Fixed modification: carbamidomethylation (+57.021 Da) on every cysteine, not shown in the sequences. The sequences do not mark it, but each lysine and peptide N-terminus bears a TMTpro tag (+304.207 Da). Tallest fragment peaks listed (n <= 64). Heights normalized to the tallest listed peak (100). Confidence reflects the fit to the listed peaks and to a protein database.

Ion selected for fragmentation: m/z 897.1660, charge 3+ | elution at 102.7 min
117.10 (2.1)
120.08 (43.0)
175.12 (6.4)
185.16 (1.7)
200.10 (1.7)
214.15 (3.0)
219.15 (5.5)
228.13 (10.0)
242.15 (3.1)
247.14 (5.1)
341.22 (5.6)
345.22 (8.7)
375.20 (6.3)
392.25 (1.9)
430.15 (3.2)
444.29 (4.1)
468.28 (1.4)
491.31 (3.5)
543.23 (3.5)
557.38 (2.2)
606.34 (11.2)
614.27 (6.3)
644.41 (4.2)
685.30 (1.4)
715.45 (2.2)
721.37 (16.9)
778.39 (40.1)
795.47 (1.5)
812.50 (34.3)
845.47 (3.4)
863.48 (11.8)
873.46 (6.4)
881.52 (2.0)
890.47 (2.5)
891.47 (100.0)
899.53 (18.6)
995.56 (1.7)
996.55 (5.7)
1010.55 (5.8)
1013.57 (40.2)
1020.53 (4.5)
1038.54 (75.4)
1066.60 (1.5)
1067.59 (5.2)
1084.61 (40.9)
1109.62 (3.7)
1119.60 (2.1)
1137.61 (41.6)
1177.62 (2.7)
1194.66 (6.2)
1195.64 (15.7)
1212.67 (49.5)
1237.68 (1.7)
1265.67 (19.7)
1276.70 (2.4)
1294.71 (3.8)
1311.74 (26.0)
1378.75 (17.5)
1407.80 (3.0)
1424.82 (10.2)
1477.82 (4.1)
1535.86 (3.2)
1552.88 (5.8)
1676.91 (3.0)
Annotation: 891.47 b6 | 1038.54 b7 | 1212.67 y12 | 120.08 imm. F | 1137.61 b8 | 1084.61 y11 | 1013.57 y10 | 778.39 b5 | 812.50 y8 | 1311.74 y13 | 1265.67 b9 | 899.53 y9 | 1378.75 b10 | 721.37 b4 | 1195.64 y12-NH3 | 863.48 a6 | 606.34 b3 | 1424.82 y14 | 228.13 internal-VQ | 345.22 y3 | 175.12 y1 | 873.46 b6-H2O | 375.20 internal-FVQ | 1194.66 y12-H2O | 1552.88 y15 | 1010.55 a7 | 996.55 y10-NH3 | 341.22 internal-VQL | 219.15 internal-FV-CO | 1067.59 y11-NH3 | 247.14 internal-FV | 1020.53 b7-H2O | 644.41 y6 | 444.29 y4 | 1477.82 b11 | 1294.71 y13-NH3 | 1109.62 a8 | 491.31 b2 | 1535.86 y15-NH3 | 242.15 internal-QL | 214.15 internal-QL-CO | 1407.80 y14-NH3 | 1676.91 b13 | 557.38 y5 | 715.45 y7 | 1119.60 b8-H2O | 881.52 y9-H2O | 392.25 b1 | 200.10 internal-QA | 995.56 y10-H2O | 1237.68 a9 | 1066.60 y11-H2O | 795.47 y8-NH3 | 468.28 internal-PASLV
Proposed sequence: SVDN[+0.9840]GIFVQLVQANSPASLVGLR
Est. probability: 0.99
Modifications: deamidation on N4; Chemical formula: C113[13C]7H198N30[15N]2O37; Theoretical neutral mass: 2688.4771 Da; Error: -0.4 ppm; Share of listed intensity explained: 96%; Bonds covered: 21 of 22; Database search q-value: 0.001; From protein: Syntenin-1 (Sdcbp, Q9JI92); Residues: 133-155; Taxon: Rattus norvegicus; Stretches of unproven order: G21-L22

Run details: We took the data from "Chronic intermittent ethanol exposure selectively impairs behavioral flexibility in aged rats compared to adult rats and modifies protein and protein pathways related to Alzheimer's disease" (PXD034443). Source organism: Rattus norvegicus. Experimental condition: material: hippocampus; time: young adult (8 weeks old at start); tmt mix: ethanol gavage and water gavage rats; fraction: 12. Enzyme used for proteolysis: trypsin. Spectra were acquired on Q Exactive HF.